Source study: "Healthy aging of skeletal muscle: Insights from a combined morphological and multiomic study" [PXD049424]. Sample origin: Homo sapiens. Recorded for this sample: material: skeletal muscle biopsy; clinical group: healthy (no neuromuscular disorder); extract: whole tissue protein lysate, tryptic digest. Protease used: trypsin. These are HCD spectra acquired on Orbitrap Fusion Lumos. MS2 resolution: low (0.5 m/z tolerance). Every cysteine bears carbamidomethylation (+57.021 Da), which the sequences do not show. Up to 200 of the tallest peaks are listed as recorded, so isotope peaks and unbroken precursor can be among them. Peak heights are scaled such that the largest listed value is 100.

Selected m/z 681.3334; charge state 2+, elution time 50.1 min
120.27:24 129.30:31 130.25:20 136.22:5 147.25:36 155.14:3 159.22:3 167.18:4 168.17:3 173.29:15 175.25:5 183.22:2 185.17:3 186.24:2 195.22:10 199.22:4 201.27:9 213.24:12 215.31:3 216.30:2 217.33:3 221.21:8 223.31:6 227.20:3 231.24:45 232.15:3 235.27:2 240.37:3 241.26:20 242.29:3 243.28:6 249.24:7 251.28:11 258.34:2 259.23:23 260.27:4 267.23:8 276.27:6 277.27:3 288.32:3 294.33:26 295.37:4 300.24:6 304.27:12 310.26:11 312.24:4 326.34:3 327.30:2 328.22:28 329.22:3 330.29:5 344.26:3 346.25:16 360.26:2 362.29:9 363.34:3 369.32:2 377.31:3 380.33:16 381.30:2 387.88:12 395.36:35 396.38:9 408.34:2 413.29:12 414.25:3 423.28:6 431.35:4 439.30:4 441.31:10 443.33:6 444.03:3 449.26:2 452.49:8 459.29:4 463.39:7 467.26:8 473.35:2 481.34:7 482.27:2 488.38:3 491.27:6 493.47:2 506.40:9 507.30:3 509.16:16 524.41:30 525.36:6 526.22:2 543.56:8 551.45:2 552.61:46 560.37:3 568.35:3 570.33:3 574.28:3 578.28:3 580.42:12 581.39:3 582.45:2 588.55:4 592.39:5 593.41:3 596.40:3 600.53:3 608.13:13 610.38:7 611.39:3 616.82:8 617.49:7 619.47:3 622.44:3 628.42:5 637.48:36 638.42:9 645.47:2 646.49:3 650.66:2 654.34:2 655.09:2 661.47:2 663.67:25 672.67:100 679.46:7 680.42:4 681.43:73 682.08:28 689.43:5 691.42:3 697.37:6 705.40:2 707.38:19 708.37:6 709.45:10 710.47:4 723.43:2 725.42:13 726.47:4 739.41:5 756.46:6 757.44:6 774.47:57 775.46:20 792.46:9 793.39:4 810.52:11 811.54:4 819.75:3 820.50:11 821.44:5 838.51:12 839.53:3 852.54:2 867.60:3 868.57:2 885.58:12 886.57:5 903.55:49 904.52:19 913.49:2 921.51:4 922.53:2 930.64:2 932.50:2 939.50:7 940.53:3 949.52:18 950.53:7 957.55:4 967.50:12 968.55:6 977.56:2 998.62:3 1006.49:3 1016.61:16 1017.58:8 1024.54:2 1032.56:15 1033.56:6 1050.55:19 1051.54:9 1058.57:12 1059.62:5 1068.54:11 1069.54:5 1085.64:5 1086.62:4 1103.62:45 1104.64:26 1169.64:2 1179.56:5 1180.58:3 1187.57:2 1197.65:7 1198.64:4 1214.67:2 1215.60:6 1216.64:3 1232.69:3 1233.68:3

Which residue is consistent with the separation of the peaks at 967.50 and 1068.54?
gap=101.04; residue=threonine (T); residue mass=101.05

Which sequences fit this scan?
EESLEHLETFK
How sure: confident, 99%
Alternatives: none found

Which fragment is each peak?
| m/z | ion |
|---|---|
| 120.27 | imm(F) |
| 129.30 | y1-H2O |
| 147.25 | y1 |
| 231.24 | a2 |
| 241.26 | b2-H2O |
| 259.23 | b2 |
| 276.27 | y2-H2O |
| 294.33 | y2 |
| 328.22 | b3-H2O |
| 346.25 | b3 |
| 377.31 | y3-H2O |
| 387.88 | y6++ |
| 395.36 | y3 |
| 396.38 | y3 iso1 |
| 431.35 | a4 |
| 441.31 | b4-H2O |
| 459.29 | b4 |
| 506.40 | y4-H2O |
| 509.16 | y8++ |
| 524.41 | y4 |
| 525.36 | y4 iso1 |
| 552.61 | y9++ |
| 570.33 | b5-H2O |
| 619.47 | y5-H2O |
| 637.48 | y5 |
| 638.42 | y5 iso1 |
| 672.67 | precursor-H2O++ |
| 707.38 | b6-H2O |
| 708.37 | b6-H2O iso1 |
| 725.42 | b6 |
| 726.47 | b6 iso1 |
| 774.47 | y6 |
| 775.46 | y6 iso1 |
| 810.52 | a7 |
| 820.50 | b7-H2O |
| 821.44 | b7-H2O iso1 |
| 838.51 | b7 |
| 839.53 | b7 iso1 |
| 885.58 | y7-H2O |
| 903.55 | y7 |
| 904.52 | y7 iso1 |
| 949.52 | b8-H2O |
| 950.53 | b8-H2O iso1 |
| 967.50 | b8 |
| 968.55 | b8 iso1 |
| 998.62 | y8-H2O |
| 1016.61 | y8 |
| 1017.58 | y8 iso1 |
| 1050.55 | b9-H2O |
| 1051.54 | b9-H2O iso1 |
| 1068.54 | b9 |
| 1069.54 | b9 iso1 |
| 1085.64 | y9-H2O |
| 1103.62 | y9 |
| 1104.64 | y9 iso1 |
| 1197.65 | b10-H2O |
| 1198.64 | b10-H2O iso1 |
| 1232.69 | y10 |

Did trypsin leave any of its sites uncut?
Missed sites: 0.

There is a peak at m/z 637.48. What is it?
The ion at m/z 637.48 is y5, corresponding to the last 5 residues (LETFK), charge 1+.

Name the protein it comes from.
Myosin-6 (MYH6, P13533), residues 1491 to 1501 (other genes whose proteins hold it: 1).

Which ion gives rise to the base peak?
The peak at m/z 672.67 is the ion precursor-H2O++, which here means the whole peptide after loss of water.